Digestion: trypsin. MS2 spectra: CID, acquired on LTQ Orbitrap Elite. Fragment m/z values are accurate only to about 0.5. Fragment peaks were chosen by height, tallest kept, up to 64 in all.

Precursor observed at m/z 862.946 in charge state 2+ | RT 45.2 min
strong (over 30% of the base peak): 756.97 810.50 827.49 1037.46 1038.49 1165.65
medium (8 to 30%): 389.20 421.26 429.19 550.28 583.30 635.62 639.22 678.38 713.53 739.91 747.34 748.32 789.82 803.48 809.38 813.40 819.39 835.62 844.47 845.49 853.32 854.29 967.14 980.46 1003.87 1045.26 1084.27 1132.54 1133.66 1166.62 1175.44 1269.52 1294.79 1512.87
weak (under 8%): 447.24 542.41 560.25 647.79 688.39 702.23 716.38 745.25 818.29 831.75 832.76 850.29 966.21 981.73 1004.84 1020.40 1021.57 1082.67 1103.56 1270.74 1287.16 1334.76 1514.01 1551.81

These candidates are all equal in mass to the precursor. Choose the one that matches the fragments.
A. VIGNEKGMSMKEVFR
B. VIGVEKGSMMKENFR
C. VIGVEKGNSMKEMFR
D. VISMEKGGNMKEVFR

Option D.

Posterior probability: 99%
Peak identities:
421.26 → y3
550.28 → y4
560.25 → b5
583.30 → y10++
647.79 → y11++
678.38 → y5
688.39 → b6
713.53 → y12++
745.25 → b7
756.97 → y13++
809.38 → y6
813.40 → y14++
980.46 → y8
1020.40 → y9-NH3
1037.46 → y9
1038.49 → y9 M+1
1165.65 → y10
1166.62 → y10 M+1
1175.44 → b11
1294.79 → y11